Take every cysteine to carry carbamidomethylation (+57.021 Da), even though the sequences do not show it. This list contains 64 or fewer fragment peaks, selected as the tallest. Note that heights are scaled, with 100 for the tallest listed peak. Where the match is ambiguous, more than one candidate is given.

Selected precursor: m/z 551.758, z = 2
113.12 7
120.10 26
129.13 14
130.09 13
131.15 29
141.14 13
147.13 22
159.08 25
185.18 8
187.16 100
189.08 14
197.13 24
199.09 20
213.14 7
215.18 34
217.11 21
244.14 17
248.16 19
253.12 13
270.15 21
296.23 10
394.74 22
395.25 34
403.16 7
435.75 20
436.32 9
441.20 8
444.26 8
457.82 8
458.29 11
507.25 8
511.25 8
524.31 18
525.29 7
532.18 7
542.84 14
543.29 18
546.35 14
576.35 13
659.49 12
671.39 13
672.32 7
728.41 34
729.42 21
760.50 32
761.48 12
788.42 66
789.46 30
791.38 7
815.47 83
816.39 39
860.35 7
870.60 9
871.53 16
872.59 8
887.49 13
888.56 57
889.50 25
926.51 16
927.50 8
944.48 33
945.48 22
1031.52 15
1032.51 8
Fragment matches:
| m/z | ion |
|---|---|
| 147.13 | y1 |
| 248.16 | y2 |
| 395.25 | y3 |
| 524.31 | y4 |
| 671.39 | y5 |
| 728.41 | y6 |
| 815.47 | y7 |
| 944.48 | y8 |
| 1031.52 | y9 |
| 159.08 | b2 |
| 129.13 | y1-18 |
| 141.14 | b2-18 |
| 270.15 | b3-18 |
| 131.15 | a2 |
| 542.84 | precursor-18(2+) |
| 120.10 | imm. F |
| 525.29 | y4+i |
| 672.32 | y5+i |
| 816.39 | y7+i |
| 945.48 | y8+i |
| 1032.51 | y9+i |
Best hit: ASESGFEFTK [99%]
Mods: none | Elemental formula: C49H71N11O18 | Calculated monoisotopic mass: 1101.4979 Da | Backbone bonds with an ion: 9 of 9 | Protein's organism: Nitrosopumilus maritimus | Residues whose order the peaks leave open: none

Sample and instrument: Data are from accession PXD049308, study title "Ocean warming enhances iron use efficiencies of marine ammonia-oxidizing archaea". This one is from Nitrosopumilus maritimus SCM1. Digestion: trypsin. Acquired on Orbitrap Fusion. Fragment tolerance: 0.5 m/z.